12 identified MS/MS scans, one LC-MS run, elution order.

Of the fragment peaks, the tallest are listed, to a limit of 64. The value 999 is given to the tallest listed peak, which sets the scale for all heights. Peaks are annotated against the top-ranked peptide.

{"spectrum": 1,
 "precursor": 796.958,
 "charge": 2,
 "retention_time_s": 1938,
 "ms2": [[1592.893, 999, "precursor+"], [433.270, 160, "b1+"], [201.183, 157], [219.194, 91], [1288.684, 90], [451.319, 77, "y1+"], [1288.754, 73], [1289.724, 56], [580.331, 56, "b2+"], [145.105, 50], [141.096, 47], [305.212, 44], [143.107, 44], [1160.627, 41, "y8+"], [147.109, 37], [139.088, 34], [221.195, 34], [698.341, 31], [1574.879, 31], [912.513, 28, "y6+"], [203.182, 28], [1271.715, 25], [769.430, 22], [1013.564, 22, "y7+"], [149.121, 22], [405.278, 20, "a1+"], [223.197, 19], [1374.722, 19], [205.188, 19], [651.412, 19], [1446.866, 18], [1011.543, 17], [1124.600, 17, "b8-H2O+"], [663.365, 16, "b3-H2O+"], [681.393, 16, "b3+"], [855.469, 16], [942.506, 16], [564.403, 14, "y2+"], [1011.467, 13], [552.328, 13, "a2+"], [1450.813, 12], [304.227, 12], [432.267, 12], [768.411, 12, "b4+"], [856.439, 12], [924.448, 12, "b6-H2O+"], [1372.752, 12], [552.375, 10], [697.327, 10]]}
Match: [+304.2054]-QFTSSSSIK[+304.2054]
Chance of being right: 0.99
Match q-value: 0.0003; Species: Homo sapiens; Stretches of unproven order: none

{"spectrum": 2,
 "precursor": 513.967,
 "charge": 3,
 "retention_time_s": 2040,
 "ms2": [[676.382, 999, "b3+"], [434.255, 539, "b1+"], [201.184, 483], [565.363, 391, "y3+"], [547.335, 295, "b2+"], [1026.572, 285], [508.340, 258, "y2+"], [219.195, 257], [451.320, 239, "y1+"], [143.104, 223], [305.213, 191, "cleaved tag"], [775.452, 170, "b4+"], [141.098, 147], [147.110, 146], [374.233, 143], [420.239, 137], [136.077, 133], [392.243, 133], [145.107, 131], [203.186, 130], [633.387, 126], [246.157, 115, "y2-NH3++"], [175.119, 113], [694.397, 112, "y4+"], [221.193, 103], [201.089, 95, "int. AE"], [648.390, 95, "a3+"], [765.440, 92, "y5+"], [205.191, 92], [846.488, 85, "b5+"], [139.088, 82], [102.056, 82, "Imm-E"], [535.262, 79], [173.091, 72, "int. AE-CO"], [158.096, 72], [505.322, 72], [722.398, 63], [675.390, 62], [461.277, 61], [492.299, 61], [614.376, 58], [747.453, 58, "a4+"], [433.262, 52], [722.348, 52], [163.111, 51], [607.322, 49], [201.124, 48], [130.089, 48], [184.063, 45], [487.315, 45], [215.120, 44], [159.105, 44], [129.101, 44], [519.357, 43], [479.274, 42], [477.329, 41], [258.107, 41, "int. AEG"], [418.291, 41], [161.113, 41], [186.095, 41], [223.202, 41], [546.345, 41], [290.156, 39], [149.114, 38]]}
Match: [+304.2054]-ELEVAEGGK[+304.2054]
Chance of being right: 0.99
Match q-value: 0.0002; Species: Homo sapiens; Stretches of unproven order: none

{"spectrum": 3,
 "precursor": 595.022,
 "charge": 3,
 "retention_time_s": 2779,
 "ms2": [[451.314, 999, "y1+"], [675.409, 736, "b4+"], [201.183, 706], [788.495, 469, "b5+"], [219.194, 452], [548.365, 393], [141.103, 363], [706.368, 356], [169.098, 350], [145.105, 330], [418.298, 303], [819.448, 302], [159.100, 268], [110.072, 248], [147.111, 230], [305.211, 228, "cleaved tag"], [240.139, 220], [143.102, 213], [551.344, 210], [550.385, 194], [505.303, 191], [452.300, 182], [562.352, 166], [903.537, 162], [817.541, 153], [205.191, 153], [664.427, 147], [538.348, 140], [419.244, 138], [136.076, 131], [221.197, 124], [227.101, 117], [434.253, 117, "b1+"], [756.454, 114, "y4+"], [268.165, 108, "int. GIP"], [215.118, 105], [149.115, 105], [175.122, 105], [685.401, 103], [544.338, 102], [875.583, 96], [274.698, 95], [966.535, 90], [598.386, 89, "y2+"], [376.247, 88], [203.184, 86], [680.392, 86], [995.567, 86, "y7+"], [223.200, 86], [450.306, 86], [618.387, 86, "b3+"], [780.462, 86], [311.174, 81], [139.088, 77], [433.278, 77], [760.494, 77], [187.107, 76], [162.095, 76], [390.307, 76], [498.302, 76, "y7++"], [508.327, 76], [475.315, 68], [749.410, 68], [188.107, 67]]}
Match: [+304.2054]-EALGIPAAASFK[+304.2054]
Chance of being right: 0.99
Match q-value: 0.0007; Species: Homo sapiens; Stretches of unproven order: A2-L3, P6-A8, A9-S10

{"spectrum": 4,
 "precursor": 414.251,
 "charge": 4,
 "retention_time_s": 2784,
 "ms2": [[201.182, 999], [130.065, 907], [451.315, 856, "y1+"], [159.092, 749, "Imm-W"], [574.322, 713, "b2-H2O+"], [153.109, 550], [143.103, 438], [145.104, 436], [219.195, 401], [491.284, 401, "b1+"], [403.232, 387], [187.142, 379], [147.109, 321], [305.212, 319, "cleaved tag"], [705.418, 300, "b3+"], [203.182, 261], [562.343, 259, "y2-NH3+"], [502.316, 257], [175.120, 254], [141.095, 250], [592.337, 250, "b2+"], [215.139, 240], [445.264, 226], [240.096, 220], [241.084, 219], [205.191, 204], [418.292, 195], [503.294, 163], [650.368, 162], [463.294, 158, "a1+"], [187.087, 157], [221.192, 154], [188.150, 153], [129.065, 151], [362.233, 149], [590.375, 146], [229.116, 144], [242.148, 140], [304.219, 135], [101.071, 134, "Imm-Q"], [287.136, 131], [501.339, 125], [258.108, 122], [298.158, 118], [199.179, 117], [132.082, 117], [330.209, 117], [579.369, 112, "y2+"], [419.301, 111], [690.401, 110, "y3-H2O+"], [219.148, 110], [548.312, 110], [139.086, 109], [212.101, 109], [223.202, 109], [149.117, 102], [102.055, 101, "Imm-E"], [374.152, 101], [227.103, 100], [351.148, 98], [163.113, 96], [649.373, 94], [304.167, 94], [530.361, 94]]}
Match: [+304.2054]-WTLLQEQK[+304.2054]
Chance of being right: 0.99
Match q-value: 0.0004; Species: Homo sapiens; Stretches of unproven order: L4-E6

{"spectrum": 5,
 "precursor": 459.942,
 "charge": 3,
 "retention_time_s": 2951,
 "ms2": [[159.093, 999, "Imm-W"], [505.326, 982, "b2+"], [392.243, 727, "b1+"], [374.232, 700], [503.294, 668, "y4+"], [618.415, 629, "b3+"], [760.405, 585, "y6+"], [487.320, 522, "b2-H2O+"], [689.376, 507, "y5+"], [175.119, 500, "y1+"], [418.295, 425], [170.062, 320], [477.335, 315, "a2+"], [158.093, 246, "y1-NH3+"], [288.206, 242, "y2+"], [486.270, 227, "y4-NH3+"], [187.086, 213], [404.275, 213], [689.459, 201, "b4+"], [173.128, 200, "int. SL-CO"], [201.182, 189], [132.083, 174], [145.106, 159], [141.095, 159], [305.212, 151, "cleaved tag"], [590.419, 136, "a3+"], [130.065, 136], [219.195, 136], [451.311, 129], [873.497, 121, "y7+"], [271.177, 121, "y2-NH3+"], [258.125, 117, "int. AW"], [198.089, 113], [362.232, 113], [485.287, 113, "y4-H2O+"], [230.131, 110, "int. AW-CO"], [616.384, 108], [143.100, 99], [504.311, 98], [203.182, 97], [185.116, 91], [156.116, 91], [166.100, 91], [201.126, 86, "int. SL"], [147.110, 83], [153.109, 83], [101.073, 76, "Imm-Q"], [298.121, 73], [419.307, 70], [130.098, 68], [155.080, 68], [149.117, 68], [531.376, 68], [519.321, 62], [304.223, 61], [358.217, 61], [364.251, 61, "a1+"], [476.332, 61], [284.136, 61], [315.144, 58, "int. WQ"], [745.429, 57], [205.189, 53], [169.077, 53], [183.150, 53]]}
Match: [+304.2054]-SLLAWQSLR
Chance of being right: 0.99
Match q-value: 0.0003; Species: Homo sapiens; Stretches of unproven order: Q6-S7

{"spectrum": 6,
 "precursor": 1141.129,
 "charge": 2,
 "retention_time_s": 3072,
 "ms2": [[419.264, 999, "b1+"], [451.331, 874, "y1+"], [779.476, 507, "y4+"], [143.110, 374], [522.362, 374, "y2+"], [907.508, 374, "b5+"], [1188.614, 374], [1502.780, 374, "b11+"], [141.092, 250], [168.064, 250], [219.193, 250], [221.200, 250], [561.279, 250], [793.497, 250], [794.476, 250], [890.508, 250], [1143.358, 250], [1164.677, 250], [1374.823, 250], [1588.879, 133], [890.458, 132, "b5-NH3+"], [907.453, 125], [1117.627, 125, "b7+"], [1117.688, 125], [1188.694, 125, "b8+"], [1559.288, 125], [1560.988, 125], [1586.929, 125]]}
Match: [+304.2054]-NFINNPLAQADWAAK[+304.2054]
Chance of being right: 0.90
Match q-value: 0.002; Species: Homo sapiens; Stretches of unproven order: F2-N5, P6-L7, Q9-D11, W12-A13

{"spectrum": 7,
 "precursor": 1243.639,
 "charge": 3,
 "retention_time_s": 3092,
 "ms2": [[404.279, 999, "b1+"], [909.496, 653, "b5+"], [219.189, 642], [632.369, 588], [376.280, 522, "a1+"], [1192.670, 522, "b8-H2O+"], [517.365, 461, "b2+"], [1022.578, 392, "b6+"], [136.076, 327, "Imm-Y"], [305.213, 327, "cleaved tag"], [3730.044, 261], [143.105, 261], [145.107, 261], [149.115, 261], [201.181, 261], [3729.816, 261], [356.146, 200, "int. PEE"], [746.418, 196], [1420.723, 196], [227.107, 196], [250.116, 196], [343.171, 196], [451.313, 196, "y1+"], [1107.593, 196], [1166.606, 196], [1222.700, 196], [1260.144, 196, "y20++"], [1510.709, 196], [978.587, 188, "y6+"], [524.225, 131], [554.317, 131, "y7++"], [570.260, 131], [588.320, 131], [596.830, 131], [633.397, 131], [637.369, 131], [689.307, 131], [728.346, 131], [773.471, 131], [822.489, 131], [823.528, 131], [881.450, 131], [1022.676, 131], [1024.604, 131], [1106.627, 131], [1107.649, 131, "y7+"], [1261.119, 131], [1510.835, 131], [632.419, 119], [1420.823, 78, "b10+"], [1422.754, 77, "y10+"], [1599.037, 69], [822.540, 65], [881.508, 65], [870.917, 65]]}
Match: [+304.2054]-VLDNYLTSPLPEEVDETSAEDEGVSQRK[+304.2054]
Chance of being right: 0.90
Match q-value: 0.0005; Species: Homo sapiens; Stretches of unproven order: D3-Y5, T7-S8, P9-L10, P11-S18, A19-D21, G23-R27

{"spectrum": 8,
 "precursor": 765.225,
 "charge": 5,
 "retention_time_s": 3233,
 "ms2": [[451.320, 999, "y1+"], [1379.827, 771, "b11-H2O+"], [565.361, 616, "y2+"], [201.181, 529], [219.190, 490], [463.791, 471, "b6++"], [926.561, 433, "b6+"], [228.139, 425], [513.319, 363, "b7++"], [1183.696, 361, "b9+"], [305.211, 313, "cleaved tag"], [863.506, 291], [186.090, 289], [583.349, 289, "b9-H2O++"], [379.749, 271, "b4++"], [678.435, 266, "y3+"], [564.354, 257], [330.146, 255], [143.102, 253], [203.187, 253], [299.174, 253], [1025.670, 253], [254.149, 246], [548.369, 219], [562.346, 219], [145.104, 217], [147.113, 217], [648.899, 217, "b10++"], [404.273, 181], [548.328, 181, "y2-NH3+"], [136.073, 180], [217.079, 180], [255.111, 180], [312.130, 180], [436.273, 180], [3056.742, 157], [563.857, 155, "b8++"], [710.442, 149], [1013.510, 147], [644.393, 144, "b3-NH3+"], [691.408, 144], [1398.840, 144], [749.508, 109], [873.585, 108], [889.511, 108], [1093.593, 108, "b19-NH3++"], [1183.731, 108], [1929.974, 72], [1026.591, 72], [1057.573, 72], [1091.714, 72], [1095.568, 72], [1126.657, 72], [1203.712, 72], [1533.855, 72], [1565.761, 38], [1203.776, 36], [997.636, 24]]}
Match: [+304.2054]-RTVPPAVTGITFLSGGQSEEEASINLNAINK[+304.2054]
Chance of being right: 0.90
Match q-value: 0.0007; Species: Homo sapiens; Stretches of unproven order: R1-P4, P5-A6, T11-A28

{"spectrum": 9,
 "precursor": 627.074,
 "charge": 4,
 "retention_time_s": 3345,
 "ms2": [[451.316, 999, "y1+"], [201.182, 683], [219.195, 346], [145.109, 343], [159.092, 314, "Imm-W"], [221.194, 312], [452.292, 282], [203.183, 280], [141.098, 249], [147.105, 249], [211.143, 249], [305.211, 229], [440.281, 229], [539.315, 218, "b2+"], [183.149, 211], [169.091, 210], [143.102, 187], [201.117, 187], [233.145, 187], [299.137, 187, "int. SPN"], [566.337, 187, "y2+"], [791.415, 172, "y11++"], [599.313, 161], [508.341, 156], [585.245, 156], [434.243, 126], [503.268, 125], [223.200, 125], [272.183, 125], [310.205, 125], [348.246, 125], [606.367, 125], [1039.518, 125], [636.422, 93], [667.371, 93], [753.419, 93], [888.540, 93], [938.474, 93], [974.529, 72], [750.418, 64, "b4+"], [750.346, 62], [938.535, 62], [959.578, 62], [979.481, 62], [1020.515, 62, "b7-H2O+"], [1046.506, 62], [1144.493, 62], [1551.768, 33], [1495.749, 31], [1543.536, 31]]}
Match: [+304.2054]-FSPNSSNPIIVSC[+45.9877]GWDK[+304.2054]
Chance of being right: 0.90
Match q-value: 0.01; Species: Homo sapiens; Stretches of unproven order: F1-S2, P3-N4, N7-W15

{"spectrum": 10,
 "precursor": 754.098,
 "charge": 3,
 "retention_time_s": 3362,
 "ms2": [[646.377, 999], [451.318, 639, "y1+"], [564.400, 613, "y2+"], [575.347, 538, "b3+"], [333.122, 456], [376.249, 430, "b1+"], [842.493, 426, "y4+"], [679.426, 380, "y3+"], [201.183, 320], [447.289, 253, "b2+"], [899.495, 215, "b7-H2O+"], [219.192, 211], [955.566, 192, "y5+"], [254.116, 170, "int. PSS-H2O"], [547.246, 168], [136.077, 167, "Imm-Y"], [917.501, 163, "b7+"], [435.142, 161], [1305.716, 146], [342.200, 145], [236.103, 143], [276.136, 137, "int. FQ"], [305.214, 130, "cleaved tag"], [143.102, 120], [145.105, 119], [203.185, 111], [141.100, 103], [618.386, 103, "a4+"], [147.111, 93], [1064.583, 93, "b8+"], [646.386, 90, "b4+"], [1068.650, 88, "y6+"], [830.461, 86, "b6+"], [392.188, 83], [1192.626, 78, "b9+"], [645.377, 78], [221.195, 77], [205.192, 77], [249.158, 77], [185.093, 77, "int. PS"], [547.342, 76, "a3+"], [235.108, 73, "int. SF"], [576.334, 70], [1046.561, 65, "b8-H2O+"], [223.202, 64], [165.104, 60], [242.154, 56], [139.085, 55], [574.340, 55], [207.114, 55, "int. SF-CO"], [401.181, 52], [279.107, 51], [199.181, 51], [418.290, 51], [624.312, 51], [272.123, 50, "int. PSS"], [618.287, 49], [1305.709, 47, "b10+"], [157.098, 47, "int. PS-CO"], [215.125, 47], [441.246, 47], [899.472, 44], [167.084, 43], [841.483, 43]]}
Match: [+304.2054]-AAQAPSSFQLLYDLK[+304.2054]
Chance of being right: 0.99
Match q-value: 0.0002; Species: Homo sapiens; Stretches of unproven order: P5-S6

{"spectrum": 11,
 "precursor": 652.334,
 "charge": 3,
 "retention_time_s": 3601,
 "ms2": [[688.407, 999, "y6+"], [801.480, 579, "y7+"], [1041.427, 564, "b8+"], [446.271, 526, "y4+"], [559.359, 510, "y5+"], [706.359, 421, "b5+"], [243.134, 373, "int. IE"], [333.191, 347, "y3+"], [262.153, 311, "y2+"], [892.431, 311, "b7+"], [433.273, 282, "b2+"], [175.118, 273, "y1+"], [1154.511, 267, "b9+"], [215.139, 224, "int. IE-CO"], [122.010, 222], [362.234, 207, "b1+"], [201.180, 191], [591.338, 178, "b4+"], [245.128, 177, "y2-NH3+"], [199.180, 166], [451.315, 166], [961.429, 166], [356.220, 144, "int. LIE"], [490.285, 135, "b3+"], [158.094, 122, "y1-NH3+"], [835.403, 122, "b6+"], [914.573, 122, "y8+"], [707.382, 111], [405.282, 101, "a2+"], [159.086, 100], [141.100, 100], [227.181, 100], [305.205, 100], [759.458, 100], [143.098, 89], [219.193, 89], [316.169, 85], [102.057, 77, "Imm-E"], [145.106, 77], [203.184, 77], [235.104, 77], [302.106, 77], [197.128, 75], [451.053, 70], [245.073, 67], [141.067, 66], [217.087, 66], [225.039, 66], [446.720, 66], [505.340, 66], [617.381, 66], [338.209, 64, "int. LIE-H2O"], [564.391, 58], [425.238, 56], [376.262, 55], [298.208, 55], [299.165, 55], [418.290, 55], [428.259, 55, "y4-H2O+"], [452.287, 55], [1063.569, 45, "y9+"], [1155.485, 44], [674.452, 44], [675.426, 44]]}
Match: [+304.2054]-GAGTDEGC[+45.9877]LIEILASR
Chance of being right: 0.99
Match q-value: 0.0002; Species: Homo sapiens; Stretches of unproven order: none

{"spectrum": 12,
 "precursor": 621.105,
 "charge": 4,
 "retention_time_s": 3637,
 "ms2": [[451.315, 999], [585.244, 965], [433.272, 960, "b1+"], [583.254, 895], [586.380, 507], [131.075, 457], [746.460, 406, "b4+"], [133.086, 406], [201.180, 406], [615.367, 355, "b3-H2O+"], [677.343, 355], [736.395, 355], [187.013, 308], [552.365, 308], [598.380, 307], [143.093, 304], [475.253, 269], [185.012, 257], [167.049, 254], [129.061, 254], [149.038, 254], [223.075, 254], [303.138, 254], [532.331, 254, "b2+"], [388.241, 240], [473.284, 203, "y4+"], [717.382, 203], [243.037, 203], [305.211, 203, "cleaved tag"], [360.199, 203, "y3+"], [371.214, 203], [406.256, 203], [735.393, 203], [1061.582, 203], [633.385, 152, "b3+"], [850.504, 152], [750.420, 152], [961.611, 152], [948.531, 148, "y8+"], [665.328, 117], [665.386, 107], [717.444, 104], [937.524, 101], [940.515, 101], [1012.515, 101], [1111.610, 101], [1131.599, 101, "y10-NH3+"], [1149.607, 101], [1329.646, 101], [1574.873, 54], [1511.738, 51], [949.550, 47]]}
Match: [+304.2054]-QVTITGSAASISLAQYLINAR
Chance of being right: 0.90
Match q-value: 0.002; Species: Homo sapiens; Stretches of unproven order: T5-L13, A14-L17, N19-R21

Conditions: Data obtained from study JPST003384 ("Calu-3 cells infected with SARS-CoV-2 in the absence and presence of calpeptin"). This sample is of Homo sapiens origin. Experimental condition: strain: Calu-3; material: cells. Enzyme used for proteolysis: trypsin. Note that the instrument was TripleTOF 5600.